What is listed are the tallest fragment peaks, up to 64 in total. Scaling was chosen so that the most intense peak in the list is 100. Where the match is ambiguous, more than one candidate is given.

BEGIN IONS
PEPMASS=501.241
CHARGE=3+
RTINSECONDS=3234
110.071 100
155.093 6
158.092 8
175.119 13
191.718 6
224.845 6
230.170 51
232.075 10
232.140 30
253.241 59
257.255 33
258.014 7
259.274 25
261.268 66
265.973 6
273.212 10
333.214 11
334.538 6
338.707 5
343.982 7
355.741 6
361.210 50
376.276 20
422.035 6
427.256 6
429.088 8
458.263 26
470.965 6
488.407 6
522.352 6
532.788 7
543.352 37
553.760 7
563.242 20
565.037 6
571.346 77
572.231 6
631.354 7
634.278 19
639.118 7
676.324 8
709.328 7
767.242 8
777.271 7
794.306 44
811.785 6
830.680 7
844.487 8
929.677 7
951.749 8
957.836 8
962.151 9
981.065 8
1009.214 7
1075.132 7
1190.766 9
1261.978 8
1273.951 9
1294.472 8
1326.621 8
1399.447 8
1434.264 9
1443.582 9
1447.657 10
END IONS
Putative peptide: (+229.16)-MPLHC(+57.02)ASEDGR
ID confidence: high
Other contenders: none close
Modifications: a TMT 6/10/11-plex tag on the N-terminus and carbamidomethylation on C5
Formula: C58[13C]4H101N18[15N]O20S2
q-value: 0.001
Source protein: Uncharacterized protein (MGAL_10B005399, A0A8B6FD06)
Order not fixed by the main ion series: S7-D9
Ions assigned:
110.071: Imm-H
571.346: b3
230.170: intact tag
361.210: b1
794.306: y7
543.352: a3
232.140: y2
458.263: b2
563.242: y5
634.278: y6
175.119: y1
333.214: a1
232.075: internal C(+57.02)A
158.092: y1-17

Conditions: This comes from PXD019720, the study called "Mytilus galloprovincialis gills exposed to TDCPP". The sample was sourced from Mytilus galloprovincialis. The sample: run type: fraction series; material: gills; mixed conditions: control, solvent control (acetone) and TDCPP 10 µg/L at 7 and 28 days; extract: high pH reversed-phase peptide fraction; fraction: fraction 3. Cleaved with trypsin. These spectra were measured on LTQ Orbitrap Elite.